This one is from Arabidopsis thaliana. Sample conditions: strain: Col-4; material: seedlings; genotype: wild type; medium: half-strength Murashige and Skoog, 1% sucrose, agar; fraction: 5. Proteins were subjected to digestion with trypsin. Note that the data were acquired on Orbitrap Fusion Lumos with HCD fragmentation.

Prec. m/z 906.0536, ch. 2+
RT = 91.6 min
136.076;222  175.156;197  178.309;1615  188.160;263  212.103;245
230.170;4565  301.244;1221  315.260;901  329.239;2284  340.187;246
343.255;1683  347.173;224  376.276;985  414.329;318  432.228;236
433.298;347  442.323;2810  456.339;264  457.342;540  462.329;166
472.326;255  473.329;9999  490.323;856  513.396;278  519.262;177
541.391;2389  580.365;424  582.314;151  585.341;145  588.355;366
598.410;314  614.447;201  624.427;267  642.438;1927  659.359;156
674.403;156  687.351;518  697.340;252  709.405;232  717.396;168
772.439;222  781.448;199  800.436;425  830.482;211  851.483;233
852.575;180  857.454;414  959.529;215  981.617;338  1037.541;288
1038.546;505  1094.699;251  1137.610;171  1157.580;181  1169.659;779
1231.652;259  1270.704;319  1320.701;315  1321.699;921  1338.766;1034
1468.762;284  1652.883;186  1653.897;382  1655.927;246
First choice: (tmt)-VLVTPLELEDPK(tmt)
Posterior probability: 99%
Close rivals: none in contention
PTMs: a TMT 6/10/11-plex tag on the N-terminus and a TMT 6/10/11-plex tag on K12
Explained intensity: 67%
Cleavages seen: 10 of 11
Ion assignments: 230.170: whole tag | 301.244: a1 | 329.239: b1 | 340.187: int. PLE | 376.276: y1 | 414.329: a2 | 442.323: b2 | 473.329: y2 | 513.396: a3 | 541.391: b3 | 582.314: int. PLELE | 588.355: y3 | 614.447: a4 | 624.427: b4-H2O | 642.438: b4 | 697.340: int. PLELED | 717.396: y4 | 830.482: y5 | 852.575: b6 | 959.529: y6 | 981.617: b7 | 1094.699: b8 | 1169.659: y8 | 1270.704: y9 | 1338.766: b10
Apparently also in the isolation window: (tmt)-IFPSVGEAAEFGK(tmt)/2 at m/z 905.51, with 433.298: y2 | 490.323: b2 | 580.365: y3 | 674.403: b4 | 709.405: y4 | 851.483: y6 | 1037.541: y8 | 1320.701: y11